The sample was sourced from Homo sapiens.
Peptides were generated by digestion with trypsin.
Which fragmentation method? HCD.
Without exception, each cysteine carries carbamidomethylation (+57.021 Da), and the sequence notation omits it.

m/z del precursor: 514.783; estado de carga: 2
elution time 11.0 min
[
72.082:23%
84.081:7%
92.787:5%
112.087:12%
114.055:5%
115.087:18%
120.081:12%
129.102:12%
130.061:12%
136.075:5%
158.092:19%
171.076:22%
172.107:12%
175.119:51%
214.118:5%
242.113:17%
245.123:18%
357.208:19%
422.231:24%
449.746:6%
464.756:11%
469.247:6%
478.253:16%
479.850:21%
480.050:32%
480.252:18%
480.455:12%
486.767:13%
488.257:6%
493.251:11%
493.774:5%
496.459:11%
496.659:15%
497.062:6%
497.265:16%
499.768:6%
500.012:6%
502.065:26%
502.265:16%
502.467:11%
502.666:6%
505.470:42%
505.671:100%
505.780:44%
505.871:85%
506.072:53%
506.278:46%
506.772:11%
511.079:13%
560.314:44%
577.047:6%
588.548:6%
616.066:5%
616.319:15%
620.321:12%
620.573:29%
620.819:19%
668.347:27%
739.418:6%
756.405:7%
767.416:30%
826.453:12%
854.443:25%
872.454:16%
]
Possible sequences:
1. [Acetyl]-AGAGR[Methyl]GAAVSR	near certain
Modifications: acetylation on the N-terminus and methylation on R5; Molecular formula: C41H73N17O14; Share of listed intensity explained: 36%; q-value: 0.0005; Organism: Homo sapiens
Fragment ions: 175.119 y1, 560.314 y6, 114.055 b1, 171.076 b2, 242.113 b3, 469.247 b5, 668.347 b8, 767.416 b9, 854.443 b10, 158.092 y1-NH3, 245.123 y2-NH3, 357.208 y7-NH3++, 449.746 y10-NH3++, 214.118 a3, 739.418 a9, 826.453 a10, 505.780 precursor-H2O++, 72.082 V immonium, 112.087 R-NH3 immonium, 506.278 precursor-H2O++ isotope